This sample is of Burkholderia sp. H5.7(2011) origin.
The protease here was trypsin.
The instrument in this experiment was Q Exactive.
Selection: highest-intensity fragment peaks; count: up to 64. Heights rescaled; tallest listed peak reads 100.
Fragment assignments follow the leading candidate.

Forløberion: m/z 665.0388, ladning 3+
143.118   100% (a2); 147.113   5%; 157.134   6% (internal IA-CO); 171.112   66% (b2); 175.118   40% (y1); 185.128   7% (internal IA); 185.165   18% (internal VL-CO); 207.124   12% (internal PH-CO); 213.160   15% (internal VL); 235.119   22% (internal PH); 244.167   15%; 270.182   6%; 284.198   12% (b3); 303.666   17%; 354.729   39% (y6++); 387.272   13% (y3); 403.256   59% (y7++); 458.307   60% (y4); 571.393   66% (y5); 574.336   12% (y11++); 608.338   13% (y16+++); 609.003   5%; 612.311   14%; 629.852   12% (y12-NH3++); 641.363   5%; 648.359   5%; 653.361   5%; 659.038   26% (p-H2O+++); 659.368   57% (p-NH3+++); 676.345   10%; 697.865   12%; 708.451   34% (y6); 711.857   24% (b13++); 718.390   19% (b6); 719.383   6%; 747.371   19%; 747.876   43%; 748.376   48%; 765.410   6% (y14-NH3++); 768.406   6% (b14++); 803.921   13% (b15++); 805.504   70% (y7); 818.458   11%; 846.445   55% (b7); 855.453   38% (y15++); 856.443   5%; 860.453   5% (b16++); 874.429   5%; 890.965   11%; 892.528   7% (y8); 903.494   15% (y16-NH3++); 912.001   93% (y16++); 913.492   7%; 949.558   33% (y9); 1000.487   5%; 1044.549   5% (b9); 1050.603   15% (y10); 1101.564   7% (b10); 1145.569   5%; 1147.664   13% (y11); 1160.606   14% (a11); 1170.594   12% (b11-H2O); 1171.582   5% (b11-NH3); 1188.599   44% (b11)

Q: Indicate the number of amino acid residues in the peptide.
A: It has 18 residues.

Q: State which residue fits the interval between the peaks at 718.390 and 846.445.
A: The separation is 128.055, consistent with glutamine (Q) at residue mass 128.059.

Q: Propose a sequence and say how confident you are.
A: AVLYRDQPTGSPHIALVR
Match confidence: almost certain, 99%
Could also be: nothing close